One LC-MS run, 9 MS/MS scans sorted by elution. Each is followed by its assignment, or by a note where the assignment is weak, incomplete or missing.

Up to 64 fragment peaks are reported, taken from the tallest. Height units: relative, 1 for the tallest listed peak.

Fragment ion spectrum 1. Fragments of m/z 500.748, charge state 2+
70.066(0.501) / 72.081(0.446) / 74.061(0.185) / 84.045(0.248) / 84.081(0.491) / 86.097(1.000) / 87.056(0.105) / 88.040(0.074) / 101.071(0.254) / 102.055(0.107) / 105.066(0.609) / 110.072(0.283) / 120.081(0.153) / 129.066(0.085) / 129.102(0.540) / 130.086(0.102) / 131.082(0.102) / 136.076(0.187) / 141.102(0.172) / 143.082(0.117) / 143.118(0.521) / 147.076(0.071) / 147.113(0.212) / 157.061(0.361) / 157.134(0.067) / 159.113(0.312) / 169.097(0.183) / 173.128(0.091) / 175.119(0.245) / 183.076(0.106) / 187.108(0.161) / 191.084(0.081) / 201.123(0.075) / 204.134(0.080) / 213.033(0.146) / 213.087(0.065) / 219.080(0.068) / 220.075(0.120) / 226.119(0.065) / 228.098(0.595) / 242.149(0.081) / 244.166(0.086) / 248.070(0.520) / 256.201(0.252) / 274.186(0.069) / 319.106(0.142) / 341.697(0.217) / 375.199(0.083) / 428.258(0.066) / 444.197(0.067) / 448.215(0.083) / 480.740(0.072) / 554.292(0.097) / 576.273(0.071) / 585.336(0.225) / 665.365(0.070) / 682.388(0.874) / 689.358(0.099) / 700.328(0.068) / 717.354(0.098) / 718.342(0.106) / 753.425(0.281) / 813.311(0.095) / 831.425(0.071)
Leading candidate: SC(+57.02)APPLNNK, probability 99%
Annotation:
70.066(0.501) = Imm-P / 72.081(0.446) = unassigned / 74.061(0.185) = unassigned / 84.045(0.248) = unassigned / 84.081(0.491) = Imm-K-NH3 / 86.097(1.000) = Imm-L/I / 87.056(0.105) = Imm-N / 88.040(0.074) = unassigned / 101.071(0.254) = unassigned / 102.055(0.107) = unassigned / 105.066(0.609) = unassigned / 110.072(0.283) = unassigned / 120.081(0.153) = unassigned / 129.066(0.085) = unassigned / 129.102(0.540) = y1-H2O / 130.086(0.102) = y1-NH3 / 131.082(0.102) = unassigned / 136.076(0.187) = unassigned / 141.102(0.172) = unassigned / 143.082(0.117) = unassigned / 143.118(0.521) = unassigned / 147.076(0.071) = unassigned / 147.113(0.212) = y1 / 157.061(0.361) = unassigned / 157.134(0.067) = unassigned / 159.113(0.312) = unassigned / 169.097(0.183) = unassigned / 173.128(0.091) = unassigned / 175.119(0.245) = unassigned / 183.076(0.106) = unassigned / 187.108(0.161) = unassigned / 191.084(0.081) = unassigned / 201.123(0.075) = unassigned / 204.134(0.080) = unassigned / 213.033(0.146) = unassigned / 213.087(0.065) = unassigned / 219.080(0.068) = unassigned / 220.075(0.120) = a2 / 226.119(0.065) = unassigned / 228.098(0.595) = unassigned / 242.149(0.081) = unassigned / 244.166(0.086) = unassigned / 248.070(0.520) = b2 / 256.201(0.252) = unassigned / 274.186(0.069) = unassigned / 319.106(0.142) = b3 / 341.697(0.217) = y6++ / 375.199(0.083) = y3 / 428.258(0.066) = unassigned / 444.197(0.067) = unassigned / 448.215(0.083) = unassigned / 480.740(0.072) = unassigned / 554.292(0.097) = unassigned / 576.273(0.071) = unassigned / 585.336(0.225) = y5 / 665.365(0.070) = y6-NH3 / 682.388(0.874) = y6 / 689.358(0.099) = unassigned / 700.328(0.068) = unassigned / 717.354(0.098) = unassigned / 718.342(0.106) = unassigned / 753.425(0.281) = y7 / 813.311(0.095) = unassigned / 831.425(0.071) = unassigned

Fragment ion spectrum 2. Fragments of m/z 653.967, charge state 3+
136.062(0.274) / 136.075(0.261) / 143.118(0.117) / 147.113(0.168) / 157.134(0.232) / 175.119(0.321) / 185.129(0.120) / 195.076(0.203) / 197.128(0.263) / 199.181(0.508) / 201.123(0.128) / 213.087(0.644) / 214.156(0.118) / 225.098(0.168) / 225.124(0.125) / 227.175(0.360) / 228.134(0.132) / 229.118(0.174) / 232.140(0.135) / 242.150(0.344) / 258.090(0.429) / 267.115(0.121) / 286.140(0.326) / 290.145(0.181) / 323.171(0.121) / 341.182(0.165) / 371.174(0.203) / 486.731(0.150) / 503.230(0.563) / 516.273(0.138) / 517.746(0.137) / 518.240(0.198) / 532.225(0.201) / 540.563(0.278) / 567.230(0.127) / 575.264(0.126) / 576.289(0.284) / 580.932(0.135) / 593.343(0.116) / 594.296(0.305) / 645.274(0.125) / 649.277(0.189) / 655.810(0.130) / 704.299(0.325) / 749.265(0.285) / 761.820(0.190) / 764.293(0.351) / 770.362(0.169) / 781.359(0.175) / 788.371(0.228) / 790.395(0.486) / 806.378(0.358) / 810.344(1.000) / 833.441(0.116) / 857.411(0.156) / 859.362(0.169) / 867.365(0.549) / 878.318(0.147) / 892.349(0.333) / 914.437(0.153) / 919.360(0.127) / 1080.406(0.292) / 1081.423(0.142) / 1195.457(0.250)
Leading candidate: KLDHVVADTTENDDDDR as its M+2 isotope, probability 65% or anything else, probability 35%
Annotation:
136.062(0.274) = unassigned / 136.075(0.261) = unassigned / 143.118(0.117) = unassigned / 147.113(0.168) = unassigned / 157.134(0.232) = unassigned / 175.119(0.321) = y1 / 185.129(0.120) = unassigned / 195.076(0.203) = unassigned / 197.128(0.263) = unassigned / 199.181(0.508) = unassigned / 201.123(0.128) = unassigned / 213.087(0.644) = unassigned / 214.156(0.118) = unassigned / 225.098(0.168) = unassigned / 225.124(0.125) = unassigned / 227.175(0.360) = unassigned / 228.134(0.132) = unassigned / 229.118(0.174) = unassigned / 232.140(0.135) = unassigned / 242.150(0.344) = unassigned / 258.090(0.429) = unassigned / 267.115(0.121) = unassigned / 286.140(0.326) = unassigned / 290.145(0.181) = y2 / 323.171(0.121) = unassigned / 341.182(0.165) = unassigned / 371.174(0.203) = unassigned / 486.731(0.150) = unassigned / 503.230(0.563) = unassigned / 516.273(0.138) = unassigned / 517.746(0.137) = unassigned / 518.240(0.198) = unassigned / 532.225(0.201) = unassigned / 540.563(0.278) = unassigned / 567.230(0.127) = unassigned / 575.264(0.126) = unassigned / 576.289(0.284) = unassigned / 580.932(0.135) = unassigned / 593.343(0.116) = b5 / 594.296(0.305) = unassigned / 645.274(0.125) = unassigned / 649.277(0.189) = unassigned / 655.810(0.130) = unassigned / 704.299(0.325) = unassigned / 749.265(0.285) = y6 / 761.820(0.190) = unassigned / 764.293(0.351) = unassigned / 770.362(0.169) = unassigned / 781.359(0.175) = unassigned / 788.371(0.228) = unassigned / 790.395(0.486) = unassigned / 806.378(0.358) = unassigned / 810.344(1.000) = unassigned / 833.441(0.116) = unassigned / 857.411(0.156) = unassigned / 859.362(0.169) = unassigned / 867.365(0.549) = unassigned / 878.318(0.147) = y7 / 892.349(0.333) = unassigned / 914.437(0.153) = unassigned / 919.360(0.127) = unassigned / 1080.406(0.292) = y9 / 1081.423(0.142) = unassigned / 1195.457(0.250) = y10

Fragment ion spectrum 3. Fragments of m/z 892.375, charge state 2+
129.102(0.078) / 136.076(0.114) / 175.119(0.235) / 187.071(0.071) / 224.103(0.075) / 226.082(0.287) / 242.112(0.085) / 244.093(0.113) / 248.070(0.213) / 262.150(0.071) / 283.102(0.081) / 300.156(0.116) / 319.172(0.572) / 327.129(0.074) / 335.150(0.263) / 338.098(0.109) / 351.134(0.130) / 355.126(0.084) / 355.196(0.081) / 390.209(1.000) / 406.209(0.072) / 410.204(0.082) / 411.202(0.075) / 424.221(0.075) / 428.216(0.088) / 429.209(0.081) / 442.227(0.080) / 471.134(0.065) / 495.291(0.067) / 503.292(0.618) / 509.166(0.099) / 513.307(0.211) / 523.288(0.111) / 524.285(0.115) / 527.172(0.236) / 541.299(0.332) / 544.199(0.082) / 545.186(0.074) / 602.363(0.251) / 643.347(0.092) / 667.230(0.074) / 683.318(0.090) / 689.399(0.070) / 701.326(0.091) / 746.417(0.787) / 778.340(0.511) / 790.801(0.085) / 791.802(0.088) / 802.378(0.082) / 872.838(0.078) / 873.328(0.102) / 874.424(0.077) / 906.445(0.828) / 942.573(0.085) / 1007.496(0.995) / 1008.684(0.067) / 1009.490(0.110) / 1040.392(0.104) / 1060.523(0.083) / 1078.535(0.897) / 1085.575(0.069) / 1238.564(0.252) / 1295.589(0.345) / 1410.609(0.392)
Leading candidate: ENEDGC(+57.02)ATC(+57.02)GSVIAGSR as its M+1 isotope, probability 99%
Annotation:
129.102(0.078) = unassigned / 136.076(0.114) = unassigned / 175.119(0.235) = y1 / 187.071(0.071) = unassigned / 224.103(0.075) = unassigned / 226.082(0.287) = b2-H2O / 242.112(0.085) = unassigned / 244.093(0.113) = b2 / 248.070(0.213) = unassigned / 262.150(0.071) = y2 / 283.102(0.081) = unassigned / 300.156(0.116) = unassigned / 319.172(0.572) = y3 / 327.129(0.074) = unassigned / 335.150(0.263) = unassigned / 338.098(0.109) = unassigned / 351.134(0.130) = unassigned / 355.126(0.084) = b3-H2O / 355.196(0.081) = unassigned / 390.209(1.000) = y4 / 406.209(0.072) = unassigned / 410.204(0.082) = unassigned / 411.202(0.075) = unassigned / 424.221(0.075) = unassigned / 428.216(0.088) = unassigned / 429.209(0.081) = unassigned / 442.227(0.080) = unassigned / 471.134(0.065) = b4-NH3 / 495.291(0.067) = unassigned / 503.292(0.618) = y5 / 509.166(0.099) = unassigned / 513.307(0.211) = unassigned / 523.288(0.111) = unassigned / 524.285(0.115) = unassigned / 527.172(0.236) = b5-H2O / 541.299(0.332) = unassigned / 544.199(0.082) = unassigned / 545.186(0.074) = b5 / 602.363(0.251) = y6 / 643.347(0.092) = unassigned / 667.230(0.074) = unassigned / 683.318(0.090) = unassigned / 689.399(0.070) = y7 / 701.326(0.091) = unassigned / 746.417(0.787) = y8 / 778.340(0.511) = unassigned / 790.801(0.085) = unassigned / 791.802(0.088) = unassigned / 802.378(0.082) = unassigned / 872.838(0.078) = unassigned / 873.328(0.102) = unassigned / 874.424(0.077) = unassigned / 906.445(0.828) = y9 / 942.573(0.085) = unassigned / 1007.496(0.995) = y10 / 1008.684(0.067) = unassigned / 1009.490(0.110) = unassigned / 1040.392(0.104) = unassigned / 1060.523(0.083) = y11-H2O / 1078.535(0.897) = y11 / 1085.575(0.069) = unassigned / 1238.564(0.252) = y12 / 1295.589(0.345) = y13 / 1410.609(0.392) = y14

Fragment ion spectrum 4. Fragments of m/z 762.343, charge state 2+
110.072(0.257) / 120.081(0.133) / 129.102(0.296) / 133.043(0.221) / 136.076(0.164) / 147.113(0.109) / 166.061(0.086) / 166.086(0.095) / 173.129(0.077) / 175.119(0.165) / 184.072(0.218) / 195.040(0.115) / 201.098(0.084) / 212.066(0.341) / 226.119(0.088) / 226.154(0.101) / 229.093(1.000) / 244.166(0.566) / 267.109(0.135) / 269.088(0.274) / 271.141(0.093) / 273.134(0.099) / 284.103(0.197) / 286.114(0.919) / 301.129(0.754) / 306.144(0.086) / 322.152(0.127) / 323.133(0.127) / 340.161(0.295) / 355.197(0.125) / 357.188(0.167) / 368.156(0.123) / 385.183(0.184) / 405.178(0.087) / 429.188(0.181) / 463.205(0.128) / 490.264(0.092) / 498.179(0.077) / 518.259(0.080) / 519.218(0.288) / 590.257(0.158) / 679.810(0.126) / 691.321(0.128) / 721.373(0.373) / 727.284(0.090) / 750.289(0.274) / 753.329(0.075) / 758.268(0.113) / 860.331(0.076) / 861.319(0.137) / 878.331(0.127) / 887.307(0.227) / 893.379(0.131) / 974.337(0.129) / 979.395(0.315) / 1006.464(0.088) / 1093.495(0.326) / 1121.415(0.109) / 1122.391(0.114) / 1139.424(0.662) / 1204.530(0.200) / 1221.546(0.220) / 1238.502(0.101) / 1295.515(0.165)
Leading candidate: YHQSLSDIDQC(+57.02)R as its M+2 isotope, probability 99%
Annotation:
110.072(0.257) = Imm-H / 120.081(0.133) = unassigned / 129.102(0.296) = unassigned / 133.043(0.221) = Imm-C(cam) / 136.076(0.164) = Imm-Y / 147.113(0.109) = unassigned / 166.061(0.086) = unassigned / 166.086(0.095) = unassigned / 173.129(0.077) = unassigned / 175.119(0.165) = y1 / 184.072(0.218) = unassigned / 195.040(0.115) = unassigned / 201.098(0.084) = unassigned / 212.066(0.341) = unassigned / 226.119(0.088) = unassigned / 226.154(0.101) = unassigned / 229.093(1.000) = unassigned / 244.166(0.566) = unassigned / 267.109(0.135) = unassigned / 269.088(0.274) = unassigned / 271.141(0.093) = unassigned / 273.134(0.099) = a2 / 284.103(0.197) = unassigned / 286.114(0.919) = unassigned / 301.129(0.754) = b2 / 306.144(0.086) = unassigned / 322.152(0.127) = unassigned / 323.133(0.127) = unassigned / 340.161(0.295) = unassigned / 355.197(0.125) = unassigned / 357.188(0.167) = unassigned / 368.156(0.123) = unassigned / 385.183(0.184) = unassigned / 405.178(0.087) = unassigned / 429.188(0.181) = b3 / 463.205(0.128) = y3 / 490.264(0.092) = unassigned / 498.179(0.077) = unassigned / 518.259(0.080) = unassigned / 519.218(0.288) = unassigned / 590.257(0.158) = unassigned / 679.810(0.126) = y11++ / 691.321(0.128) = y5 / 721.373(0.373) = unassigned / 727.284(0.090) = unassigned / 750.289(0.274) = unassigned / 753.329(0.075) = unassigned / 758.268(0.113) = unassigned / 860.331(0.076) = unassigned / 861.319(0.137) = unassigned / 878.331(0.127) = unassigned / 887.307(0.227) = unassigned / 893.379(0.131) = y7 / 974.337(0.129) = unassigned / 979.395(0.315) = unassigned / 1006.464(0.088) = y8 / 1093.495(0.326) = y9 / 1121.415(0.109) = unassigned / 1122.391(0.114) = unassigned / 1139.424(0.662) = unassigned / 1204.530(0.200) = y10-NH3 / 1221.546(0.220) = y10 / 1238.502(0.101) = unassigned / 1295.515(0.165) = unassigned

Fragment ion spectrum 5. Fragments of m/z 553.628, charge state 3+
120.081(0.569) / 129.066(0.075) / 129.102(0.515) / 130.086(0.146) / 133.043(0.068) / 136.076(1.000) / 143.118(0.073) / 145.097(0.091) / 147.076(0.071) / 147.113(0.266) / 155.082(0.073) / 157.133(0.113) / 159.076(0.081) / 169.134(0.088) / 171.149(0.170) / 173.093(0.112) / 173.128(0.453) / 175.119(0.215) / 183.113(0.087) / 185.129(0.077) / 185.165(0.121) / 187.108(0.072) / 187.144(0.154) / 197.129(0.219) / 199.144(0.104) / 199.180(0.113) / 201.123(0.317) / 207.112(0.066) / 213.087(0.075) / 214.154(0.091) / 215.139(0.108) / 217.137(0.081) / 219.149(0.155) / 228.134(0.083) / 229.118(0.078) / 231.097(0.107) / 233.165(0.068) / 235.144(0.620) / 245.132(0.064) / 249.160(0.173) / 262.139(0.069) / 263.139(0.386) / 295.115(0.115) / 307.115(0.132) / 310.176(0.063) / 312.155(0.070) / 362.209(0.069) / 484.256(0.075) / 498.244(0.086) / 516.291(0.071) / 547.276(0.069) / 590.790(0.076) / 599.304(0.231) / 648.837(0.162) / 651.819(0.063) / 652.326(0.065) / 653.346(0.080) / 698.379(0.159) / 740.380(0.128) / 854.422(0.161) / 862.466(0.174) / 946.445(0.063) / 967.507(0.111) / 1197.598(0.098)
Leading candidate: VYVVTELNSHNNLR as its M+1 isotope, probability 99%
Annotation:
120.081(0.569) = unassigned / 129.066(0.075) = unassigned / 129.102(0.515) = unassigned / 130.086(0.146) = unassigned / 133.043(0.068) = unassigned / 136.076(1.000) = Imm-Y / 143.118(0.073) = unassigned / 145.097(0.091) = unassigned / 147.076(0.071) = unassigned / 147.113(0.266) = unassigned / 155.082(0.073) = unassigned / 157.133(0.113) = unassigned / 159.076(0.081) = unassigned / 169.134(0.088) = unassigned / 171.149(0.170) = unassigned / 173.093(0.112) = unassigned / 173.128(0.453) = unassigned / 175.119(0.215) = y1 / 183.113(0.087) = unassigned / 185.129(0.077) = unassigned / 185.165(0.121) = unassigned / 187.108(0.072) = unassigned / 187.144(0.154) = unassigned / 197.129(0.219) = unassigned / 199.144(0.104) = unassigned / 199.180(0.113) = unassigned / 201.123(0.317) = unassigned / 207.112(0.066) = unassigned / 213.087(0.075) = unassigned / 214.154(0.091) = unassigned / 215.139(0.108) = unassigned / 217.137(0.081) = unassigned / 219.149(0.155) = unassigned / 228.134(0.083) = unassigned / 229.118(0.078) = unassigned / 231.097(0.107) = unassigned / 233.165(0.068) = unassigned / 235.144(0.620) = a2 / 245.132(0.064) = b2-H2O / 249.160(0.173) = unassigned / 262.139(0.069) = unassigned / 263.139(0.386) = b2 / 295.115(0.115) = unassigned / 307.115(0.132) = unassigned / 310.176(0.063) = unassigned / 312.155(0.070) = unassigned / 362.209(0.069) = b3 / 484.256(0.075) = y8++ / 498.244(0.086) = unassigned / 516.291(0.071) = y4 / 547.276(0.069) = unassigned / 590.790(0.076) = y10-NH3++ / 599.304(0.231) = y10++ / 648.837(0.162) = y11++ / 651.819(0.063) = unassigned / 652.326(0.065) = unassigned / 653.346(0.080) = y5 / 698.379(0.159) = unassigned / 740.380(0.128) = y6 / 854.422(0.161) = y7 / 862.466(0.174) = unassigned / 946.445(0.063) = unassigned / 967.507(0.111) = y8 / 1197.598(0.098) = y10

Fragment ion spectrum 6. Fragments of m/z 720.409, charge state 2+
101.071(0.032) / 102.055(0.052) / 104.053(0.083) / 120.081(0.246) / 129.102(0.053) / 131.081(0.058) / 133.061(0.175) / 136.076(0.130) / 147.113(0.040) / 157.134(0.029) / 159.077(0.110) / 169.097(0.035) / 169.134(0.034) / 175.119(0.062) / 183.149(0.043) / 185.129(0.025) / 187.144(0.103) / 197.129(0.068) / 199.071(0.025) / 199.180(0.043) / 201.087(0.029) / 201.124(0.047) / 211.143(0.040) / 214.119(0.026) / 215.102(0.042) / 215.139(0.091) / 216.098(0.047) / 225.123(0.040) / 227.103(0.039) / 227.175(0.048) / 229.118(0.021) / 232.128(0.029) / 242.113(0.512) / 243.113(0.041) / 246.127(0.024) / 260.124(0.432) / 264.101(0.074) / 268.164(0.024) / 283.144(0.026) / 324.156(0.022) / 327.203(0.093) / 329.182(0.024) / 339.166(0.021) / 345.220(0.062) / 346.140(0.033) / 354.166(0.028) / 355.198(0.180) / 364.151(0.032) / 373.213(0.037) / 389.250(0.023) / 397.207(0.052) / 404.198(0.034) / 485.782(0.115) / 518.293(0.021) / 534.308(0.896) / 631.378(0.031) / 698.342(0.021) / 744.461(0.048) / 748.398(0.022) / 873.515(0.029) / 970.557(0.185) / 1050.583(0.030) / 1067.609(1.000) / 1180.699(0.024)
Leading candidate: SATLPPEILELTR, probability 99%
Annotation:
101.071(0.032) = unassigned / 102.055(0.052) = Imm-E / 104.053(0.083) = unassigned / 120.081(0.246) = unassigned / 129.102(0.053) = unassigned / 131.081(0.058) = a2 / 133.061(0.175) = unassigned / 136.076(0.130) = unassigned / 147.113(0.040) = unassigned / 157.134(0.029) = unassigned / 159.077(0.110) = b2 / 169.097(0.035) = unassigned / 169.134(0.034) = unassigned / 175.119(0.062) = y1 / 183.149(0.043) = int LP-CO / 185.129(0.025) = unassigned / 187.144(0.103) = int TL-CO / 197.129(0.068) = int TL-H2O / 199.071(0.025) = unassigned / 199.180(0.043) = int IL-CO / 201.087(0.029) = unassigned / 201.124(0.047) = unassigned / 211.143(0.040) = int LP / 214.119(0.026) = unassigned / 215.102(0.042) = unassigned / 215.139(0.091) = int TL / 216.098(0.047) = unassigned / 225.123(0.040) = unassigned / 227.103(0.039) = int PE / 227.175(0.048) = int IL / 229.118(0.021) = unassigned / 232.128(0.029) = a3 / 242.113(0.512) = b3-H2O / 243.113(0.041) = unassigned / 246.127(0.024) = unassigned / 260.124(0.432) = b3 / 264.101(0.074) = unassigned / 268.164(0.024) = unassigned / 283.144(0.026) = unassigned / 324.156(0.022) = int PPE / 327.203(0.093) = unassigned / 329.182(0.024) = unassigned / 339.166(0.021) = unassigned / 345.220(0.062) = unassigned / 346.140(0.033) = unassigned / 354.166(0.028) = unassigned / 355.198(0.180) = b4-H2O / 364.151(0.032) = unassigned / 373.213(0.037) = unassigned / 389.250(0.023) = y3 / 397.207(0.052) = unassigned / 404.198(0.034) = unassigned / 485.782(0.115) = y8++ / 518.293(0.021) = y4 / 534.308(0.896) = y9++ / 631.378(0.031) = y5 / 698.342(0.021) = unassigned / 744.461(0.048) = y6 / 748.398(0.022) = unassigned / 873.515(0.029) = unassigned / 970.557(0.185) = y8 / 1050.583(0.030) = y9-NH3 / 1067.609(1.000) = y9 / 1180.699(0.024) = y10

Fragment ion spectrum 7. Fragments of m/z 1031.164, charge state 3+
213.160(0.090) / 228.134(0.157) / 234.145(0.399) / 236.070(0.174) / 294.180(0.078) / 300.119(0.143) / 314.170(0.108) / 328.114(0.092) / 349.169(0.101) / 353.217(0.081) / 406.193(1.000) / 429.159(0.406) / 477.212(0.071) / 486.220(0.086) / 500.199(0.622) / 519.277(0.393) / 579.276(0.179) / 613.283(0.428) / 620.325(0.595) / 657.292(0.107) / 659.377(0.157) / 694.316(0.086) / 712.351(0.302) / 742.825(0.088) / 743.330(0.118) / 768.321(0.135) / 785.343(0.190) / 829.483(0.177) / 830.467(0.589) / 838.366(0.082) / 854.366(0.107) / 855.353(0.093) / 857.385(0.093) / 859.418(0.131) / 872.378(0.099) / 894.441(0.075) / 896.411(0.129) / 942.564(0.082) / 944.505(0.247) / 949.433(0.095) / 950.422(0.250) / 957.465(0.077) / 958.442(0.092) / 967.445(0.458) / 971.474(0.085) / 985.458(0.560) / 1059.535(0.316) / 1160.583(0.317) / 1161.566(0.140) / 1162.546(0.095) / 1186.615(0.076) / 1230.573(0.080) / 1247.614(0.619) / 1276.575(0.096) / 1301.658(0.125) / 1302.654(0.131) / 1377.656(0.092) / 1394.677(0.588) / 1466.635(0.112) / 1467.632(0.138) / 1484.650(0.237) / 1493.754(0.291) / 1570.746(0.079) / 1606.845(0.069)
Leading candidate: VQEEGNGASIPSDEAIVFSTDNPITIGDSK as its M+1 isotope, probability 99%
Annotation:
213.160(0.090) = int IV / 228.134(0.157) = b2 / 234.145(0.399) = y2 / 236.070(0.174) = unassigned / 294.180(0.078) = unassigned / 300.119(0.143) = int PSD / 314.170(0.108) = int EAI / 328.114(0.092) = unassigned / 349.169(0.101) = y3 / 353.217(0.081) = unassigned / 406.193(1.000) = y4 / 429.159(0.406) = int PSDE / 477.212(0.071) = unassigned / 486.220(0.086) = b4 / 500.199(0.622) = int PSDEA / 519.277(0.393) = y5 / 579.276(0.179) = unassigned / 613.283(0.428) = int PSDEAI / 620.325(0.595) = y6 / 657.292(0.107) = b6 / 659.377(0.157) = unassigned / 694.316(0.086) = unassigned / 712.351(0.302) = unassigned / 742.825(0.088) = unassigned / 743.330(0.118) = unassigned / 768.321(0.135) = b8-NH3 / 785.343(0.190) = b8 / 829.483(0.177) = unassigned / 830.467(0.589) = y8 / 838.366(0.082) = unassigned / 854.366(0.107) = b9-H2O / 855.353(0.093) = b9-NH3 / 857.385(0.093) = unassigned / 859.418(0.131) = unassigned / 872.378(0.099) = b9 / 894.441(0.075) = unassigned / 896.411(0.129) = unassigned / 942.564(0.082) = unassigned / 944.505(0.247) = y9 / 949.433(0.095) = unassigned / 950.422(0.250) = unassigned / 957.465(0.077) = a10 / 958.442(0.092) = unassigned / 967.445(0.458) = b10-H2O / 971.474(0.085) = unassigned / 985.458(0.560) = b10 / 1059.535(0.316) = y10 / 1160.583(0.317) = y11 / 1161.566(0.140) = unassigned / 1162.546(0.095) = unassigned / 1186.615(0.076) = unassigned / 1230.573(0.080) = y12-NH3 / 1247.614(0.619) = y12 / 1276.575(0.096) = unassigned / 1301.658(0.125) = unassigned / 1302.654(0.131) = unassigned / 1377.656(0.092) = y13-NH3 / 1394.677(0.588) = y13 / 1466.635(0.112) = b15-H2O / 1467.632(0.138) = b15-NH3 / 1484.650(0.237) = b15 / 1493.754(0.291) = y14 / 1570.746(0.079) = unassigned / 1606.845(0.069) = y15

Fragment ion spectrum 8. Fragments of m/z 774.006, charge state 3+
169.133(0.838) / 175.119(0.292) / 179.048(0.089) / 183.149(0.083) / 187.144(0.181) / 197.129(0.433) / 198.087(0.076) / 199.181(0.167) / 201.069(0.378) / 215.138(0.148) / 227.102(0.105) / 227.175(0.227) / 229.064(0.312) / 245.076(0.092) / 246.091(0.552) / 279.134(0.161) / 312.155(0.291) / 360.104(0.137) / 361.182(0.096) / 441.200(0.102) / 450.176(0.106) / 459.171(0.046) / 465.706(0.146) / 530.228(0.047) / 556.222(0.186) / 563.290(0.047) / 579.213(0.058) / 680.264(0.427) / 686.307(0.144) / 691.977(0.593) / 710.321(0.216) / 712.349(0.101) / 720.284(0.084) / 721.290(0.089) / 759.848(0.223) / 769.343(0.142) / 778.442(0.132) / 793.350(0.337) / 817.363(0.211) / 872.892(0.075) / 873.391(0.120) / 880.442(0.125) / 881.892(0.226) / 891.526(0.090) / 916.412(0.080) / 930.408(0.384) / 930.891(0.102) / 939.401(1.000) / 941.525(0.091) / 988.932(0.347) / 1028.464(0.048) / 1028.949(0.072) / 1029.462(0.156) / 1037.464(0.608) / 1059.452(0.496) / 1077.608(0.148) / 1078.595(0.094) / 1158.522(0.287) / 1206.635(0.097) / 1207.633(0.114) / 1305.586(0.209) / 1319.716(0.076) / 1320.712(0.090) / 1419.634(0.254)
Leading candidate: MNPVDEDVNFVEHLTEC(+57.02)DR as its M+1 isotope, probability 99%
Annotation:
169.133(0.838) = int PV-CO / 175.119(0.292) = y1 / 179.048(0.089) = unassigned / 183.149(0.083) = unassigned / 187.144(0.181) = int LT-CO / 197.129(0.433) = int PV / 198.087(0.076) = unassigned / 199.181(0.167) = unassigned / 201.069(0.378) = unassigned / 215.138(0.148) = int LT / 227.102(0.105) = unassigned / 227.175(0.227) = unassigned / 229.064(0.312) = b2-NH3 / 245.076(0.092) = int DE / 246.091(0.552) = b2 / 279.134(0.161) = unassigned / 312.155(0.291) = int PVD / 360.104(0.137) = int DED / 361.182(0.096) = unassigned / 441.200(0.102) = int PVDE / 450.176(0.106) = y3 / 459.171(0.046) = int VDED / 465.706(0.146) = y7++ / 530.228(0.047) = y8++ / 556.222(0.186) = int PVDED / 563.290(0.047) = unassigned / 579.213(0.058) = y4 / 680.264(0.427) = y5 / 686.307(0.144) = unassigned / 691.977(0.593) = y17+++ / 710.321(0.216) = y11++ / 712.349(0.101) = unassigned / 720.284(0.084) = unassigned / 721.290(0.089) = unassigned / 759.848(0.223) = y12++ / 769.343(0.142) = unassigned / 778.442(0.132) = unassigned / 793.350(0.337) = y6 / 817.363(0.211) = y13++ / 872.892(0.075) = y14-H2O++ / 873.391(0.120) = y14-H2O++ 13C / 880.442(0.125) = unassigned / 881.892(0.226) = y14++ / 891.526(0.090) = unassigned / 916.412(0.080) = unassigned / 930.408(0.384) = y7 / 930.891(0.102) = y15-NH3++ / 939.401(1.000) = y15++ / 941.525(0.091) = unassigned / 988.932(0.347) = y16++ / 1028.464(0.048) = y17-H2O++ / 1028.949(0.072) = y17-NH3++ / 1029.462(0.156) = unassigned / 1037.464(0.608) = y17++ / 1059.452(0.496) = y8 / 1077.608(0.148) = unassigned / 1078.595(0.094) = unassigned / 1158.522(0.287) = y9 / 1206.635(0.097) = unassigned / 1207.633(0.114) = unassigned / 1305.586(0.209) = y10 / 1319.716(0.076) = unassigned / 1320.712(0.090) = unassigned / 1419.634(0.254) = y11

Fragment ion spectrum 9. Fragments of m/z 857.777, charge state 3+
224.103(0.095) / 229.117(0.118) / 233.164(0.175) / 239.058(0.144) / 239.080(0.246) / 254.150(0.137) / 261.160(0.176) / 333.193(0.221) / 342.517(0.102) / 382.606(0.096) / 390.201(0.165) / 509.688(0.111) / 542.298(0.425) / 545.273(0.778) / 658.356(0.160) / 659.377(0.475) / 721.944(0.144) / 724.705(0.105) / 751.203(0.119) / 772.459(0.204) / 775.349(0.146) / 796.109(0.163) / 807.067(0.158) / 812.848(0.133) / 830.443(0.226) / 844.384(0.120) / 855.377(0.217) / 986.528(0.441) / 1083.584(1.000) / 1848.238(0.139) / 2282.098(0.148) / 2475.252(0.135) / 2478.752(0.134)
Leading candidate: IFEVLGLPDDTTWPGVTALPDWK as its M+1 isotope, probability 90%
Annotation:
224.103(0.095) = unassigned / 229.117(0.118) = int EV / 233.164(0.175) = a2 / 239.058(0.144) = unassigned / 239.080(0.246) = unassigned / 254.150(0.137) = int PGV / 261.160(0.176) = b2 / 333.193(0.221) = y2 / 342.517(0.102) = unassigned / 382.606(0.096) = unassigned / 390.201(0.165) = b3 / 509.688(0.111) = unassigned / 542.298(0.425) = y10++ / 545.273(0.778) = y4 / 658.356(0.160) = y5 / 659.377(0.475) = b6 / 721.944(0.144) = unassigned / 724.705(0.105) = unassigned / 751.203(0.119) = unassigned / 772.459(0.204) = b7 / 775.349(0.146) = unassigned / 796.109(0.163) = unassigned / 807.067(0.158) = unassigned / 812.848(0.133) = unassigned / 830.443(0.226) = y7 / 844.384(0.120) = unassigned / 855.377(0.217) = unassigned / 986.528(0.441) = y9 / 1083.584(1.000) = y10 / 1848.238(0.139) = unassigned / 2282.098(0.148) = unassigned / 2475.252(0.135) = unassigned / 2478.752(0.134) = unassigned

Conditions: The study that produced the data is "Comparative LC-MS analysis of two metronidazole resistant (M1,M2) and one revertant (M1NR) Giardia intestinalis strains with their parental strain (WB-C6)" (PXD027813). Biological source: Giardia lamblia ATCC 50803. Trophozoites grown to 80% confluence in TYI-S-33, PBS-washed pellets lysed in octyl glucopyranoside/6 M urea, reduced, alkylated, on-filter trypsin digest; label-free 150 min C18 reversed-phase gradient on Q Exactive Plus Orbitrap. Enzyme used for proteolysis: trypsin. Peptides were fragmented with HCD and the spectra were recorded on Q Exactive Plus.